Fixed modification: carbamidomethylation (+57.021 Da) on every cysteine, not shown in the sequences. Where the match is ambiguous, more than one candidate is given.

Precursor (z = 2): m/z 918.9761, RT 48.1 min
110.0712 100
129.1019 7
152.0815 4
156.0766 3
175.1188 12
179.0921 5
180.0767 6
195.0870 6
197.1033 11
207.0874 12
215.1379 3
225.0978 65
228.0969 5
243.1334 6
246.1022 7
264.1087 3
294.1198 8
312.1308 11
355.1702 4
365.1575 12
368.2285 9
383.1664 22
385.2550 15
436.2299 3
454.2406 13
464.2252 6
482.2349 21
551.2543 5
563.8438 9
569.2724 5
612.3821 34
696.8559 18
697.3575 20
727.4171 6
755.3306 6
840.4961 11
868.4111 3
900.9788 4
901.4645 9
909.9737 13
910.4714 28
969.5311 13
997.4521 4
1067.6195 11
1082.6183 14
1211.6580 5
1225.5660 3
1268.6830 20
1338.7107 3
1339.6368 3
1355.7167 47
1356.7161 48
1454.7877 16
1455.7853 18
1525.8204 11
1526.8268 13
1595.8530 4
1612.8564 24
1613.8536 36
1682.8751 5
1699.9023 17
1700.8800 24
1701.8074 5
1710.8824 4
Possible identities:
- HSSAVSGEIEIDNIPLR | 99%
Modified residues: none
Elemental formula: C78H129N23O28
Theoretical neutral mass: 1835.9377 Da
Mass error: -0.1 ppm
Share of listed intensity explained: 82%
Cleavages seen: 14 of 16
Species: Vibrio anguillarum
Marked peaks:
* 110.0712 = immonium H
* 175.1188 = y(1)
* 197.1033 = a(2)
* 207.0874 = b(2)-H2O
* 215.1379 = internal EI-CO
* 225.0978 = b(2)
* 243.1334 = internal EI
* 294.1198 = b(3)-H2O
* 312.1308 = b(3)
* 355.1702 = a(4)
* 365.1575 = b(4)-H2O
* 368.2285 = y(3)-NH3
* 383.1664 = b(4)
* 385.2550 = y(3)
* 454.2406 = a(5)
* 464.2252 = b(5)-H2O
* 482.2349 = b(5)
* 551.2543 = b(6)-H2O
* 569.2724 = b(6)
* 612.3821 = y(5)
* 727.4171 = y(6)
* 755.3306 = b(8)
* 840.4961 = y(7)
* 868.4111 = b(9)
* 909.9737 = precursor-H2O^2
* 910.4714 = precursor-NH3^2
* 969.5311 = y(8)
* 997.4521 = b(10)
* 1082.6183 = y(9)
* 1211.6580 = y(10)
* 1225.5660 = b(12)
* 1268.6830 = y(11)
* 1355.7167 = y(12)
* 1356.7161 = y(12) M+1
* 1454.7877 = y(13)
* 1455.7853 = y(13) M+1
* 1525.8204 = y(14)
* 1526.8268 = y(14) M+1
* 1612.8564 = y(15)
* 1613.8536 = y(15) M+1
* 1682.8751 = y(16)-NH3
* 1699.9023 = y(16)

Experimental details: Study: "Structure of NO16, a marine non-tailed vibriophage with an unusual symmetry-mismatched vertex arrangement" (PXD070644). Organisms in this study: Vibrio anguillarum and Elsinorevirus NO16. Recorded for this sample: strain: NO16; material: purified virions; extract: S-Trap trypsin digestion; genome: MH730557. Cleaved with trypsin. Which instrument and fragmentation? Orbitrap Exploris 240 and HCD.